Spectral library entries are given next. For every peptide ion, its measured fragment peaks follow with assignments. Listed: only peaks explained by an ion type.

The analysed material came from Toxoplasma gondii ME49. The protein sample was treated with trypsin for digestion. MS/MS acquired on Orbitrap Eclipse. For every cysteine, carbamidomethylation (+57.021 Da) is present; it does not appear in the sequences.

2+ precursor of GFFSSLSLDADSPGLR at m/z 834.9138
120.0802|373 = immonium F,
175.1187|69 = y1,
177.1018|89 = a2,
201.1228|28 = SL internal,
205.0961|96 = b2,
207.1124|38 = FS-CO internal,
235.1070|66 = FS internal,
352.1659|105 = b3,
421.1870|30 = b4-H2O,
425.2505|66 = y4-NH3,
439.1960|46 = b4,
442.2775|129 = y4,
508.2164|41 = b5-H2O,
526.2276|24 = b5,
529.3091|389 = y5,
621.3080|30 = b6-H2O,
644.3353|109 = y6,
715.3741|303 = y7,
812.3859|27 = y8-H2O,
830.3995|488 = y8,
943.4841|397 = y9,
1012.5129|62 = y10-H2O,
1030.5166|999 = y10,
1143.5983|339 = y11,
1212.6168|55 = y12-H2O,
1230.6335|322 = y12,
1299.6536|25 = y13-H2O,
1317.6663|308 = y13,
1464.7356|62 = y14
Confidence: firm, 99%

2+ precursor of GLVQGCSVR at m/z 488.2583
84.0439|135 = immonium Q-NH3,
86.0959|348 = immonium L/I,
101.0704|97 = immonium Q,
133.0425|67 = immonium C(cam),
143.1174|492 = a2,
158.0919|75 = y1-NH3,
171.1125|336 = b2,
175.1187|346 = y1,
200.1388|122 = VQ-CO internal,
228.1341|208 = VQ internal,
270.1819|80 = b3,
344.6636|167 = y6-H2O^2,
361.2190|87 = y3,
479.2542|125 = p-H2O^2,
521.2534|107 = y4,
578.2714|896 = y5,
688.3186|59 = y6-H2O,
689.3011|276 = y6-NH3,
706.3298|999 = y6,
805.3973|408 = y7
Confidence: firm, 99%